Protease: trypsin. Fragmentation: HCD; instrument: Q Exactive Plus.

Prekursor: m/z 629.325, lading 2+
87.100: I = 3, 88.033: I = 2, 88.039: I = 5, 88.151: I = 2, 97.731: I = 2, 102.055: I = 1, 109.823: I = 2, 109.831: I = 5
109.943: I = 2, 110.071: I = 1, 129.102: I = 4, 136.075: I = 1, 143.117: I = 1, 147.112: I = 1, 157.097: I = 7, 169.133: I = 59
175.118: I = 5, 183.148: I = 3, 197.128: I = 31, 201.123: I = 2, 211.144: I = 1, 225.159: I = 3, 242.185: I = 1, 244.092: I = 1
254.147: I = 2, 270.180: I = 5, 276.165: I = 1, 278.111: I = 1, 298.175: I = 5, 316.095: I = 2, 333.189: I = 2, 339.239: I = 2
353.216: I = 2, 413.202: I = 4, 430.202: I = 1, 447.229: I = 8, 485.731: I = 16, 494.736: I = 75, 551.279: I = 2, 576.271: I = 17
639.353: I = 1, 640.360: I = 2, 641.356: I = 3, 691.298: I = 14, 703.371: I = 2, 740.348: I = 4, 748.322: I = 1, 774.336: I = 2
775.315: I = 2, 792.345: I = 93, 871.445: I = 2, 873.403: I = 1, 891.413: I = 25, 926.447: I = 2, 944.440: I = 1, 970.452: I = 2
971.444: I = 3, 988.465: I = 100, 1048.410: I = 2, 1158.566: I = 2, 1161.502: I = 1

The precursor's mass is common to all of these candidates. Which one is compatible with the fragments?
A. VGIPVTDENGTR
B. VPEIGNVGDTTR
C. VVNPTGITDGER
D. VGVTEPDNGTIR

A, which is VGIPVTDENGTR. Per candidate, the matched b and y ions number 14 for A, 4 for B, 2 for C and 5 for D.

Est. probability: 0.99
Identified fragments: y9 (988.465), y7 (792.345), y9^2+ (494.736), internal-PV-CO (169.133), internal-PV (197.128), y8 (891.413), y5 (576.271), y9-H2O^2+ (485.731), y6 (691.298), y4 (447.229), b2 (157.097), imm(D) (88.039), b3 (270.180), internal-PVT (298.175), y1 (175.118), internal-PVTD (413.202), a2 (129.102), y9-NH3 (971.444), internal-IP-CO (183.148), y11 (1158.566), y3 (333.189), internal-VT (201.123), y9-H2O (970.452), y10^2+ (551.279), y7-NH3 (775.315), y7-H2O (774.336), internal-IP (211.144), internal-EN (244.092), a3 (242.185), y8-H2O (873.403), y4-NH3 (430.202), y2 (276.165), imm(E) (102.055)